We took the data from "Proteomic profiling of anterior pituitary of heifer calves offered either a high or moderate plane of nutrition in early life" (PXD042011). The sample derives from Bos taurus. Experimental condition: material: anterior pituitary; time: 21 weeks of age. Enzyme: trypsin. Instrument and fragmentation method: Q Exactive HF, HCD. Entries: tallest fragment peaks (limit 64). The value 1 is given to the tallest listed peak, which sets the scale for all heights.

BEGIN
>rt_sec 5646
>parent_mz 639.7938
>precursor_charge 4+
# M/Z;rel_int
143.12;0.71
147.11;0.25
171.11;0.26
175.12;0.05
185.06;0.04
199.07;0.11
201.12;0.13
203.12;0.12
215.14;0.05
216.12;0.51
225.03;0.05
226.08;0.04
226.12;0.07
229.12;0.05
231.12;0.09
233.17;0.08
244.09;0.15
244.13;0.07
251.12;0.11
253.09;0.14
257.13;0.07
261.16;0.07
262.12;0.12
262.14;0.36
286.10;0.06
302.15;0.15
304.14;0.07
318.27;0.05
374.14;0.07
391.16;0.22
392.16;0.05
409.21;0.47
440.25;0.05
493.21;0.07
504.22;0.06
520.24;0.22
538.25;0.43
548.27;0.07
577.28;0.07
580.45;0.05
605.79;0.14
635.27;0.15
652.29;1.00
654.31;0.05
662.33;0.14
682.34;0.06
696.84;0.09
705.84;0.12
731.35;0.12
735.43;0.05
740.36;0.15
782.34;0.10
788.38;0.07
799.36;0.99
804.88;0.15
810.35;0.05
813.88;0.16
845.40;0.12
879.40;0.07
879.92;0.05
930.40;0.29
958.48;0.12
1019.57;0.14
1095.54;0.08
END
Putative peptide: AVMVSH[Carbamidomethyl]YIHDLSSEMFNEFDK, probability 0.70
Explained peaks:
  147.11 y1
  262.14 y2
  409.21 y3
  538.25 y4
  652.29 y5
  799.36 y6
  930.40 y7
  171.11 b2
  302.15 b3
  682.34 b6
  845.40 b7
  958.48 b8
  1095.54 b9
  548.27 b9 2+
  605.79 b10 2+
  662.33 b11 2+
  705.84 b12 2+
  813.88 b14 2+
  879.40 b15 2+
  244.13 y2-H2O
  520.24 y4-H2O
  635.27 y5-NH3
  782.34 y6-NH3
  696.84 b12-H2O 2+
  740.36 b13-H2O 2+
  804.88 b14-H2O 2+
  143.12 a2
  201.12 int LS
  203.12 int VM-CO
  226.08 int NE-H2O
  229.12 int DL
  231.12 int VM
  244.09 int NE
  253.09 int HD
  391.16 int FNE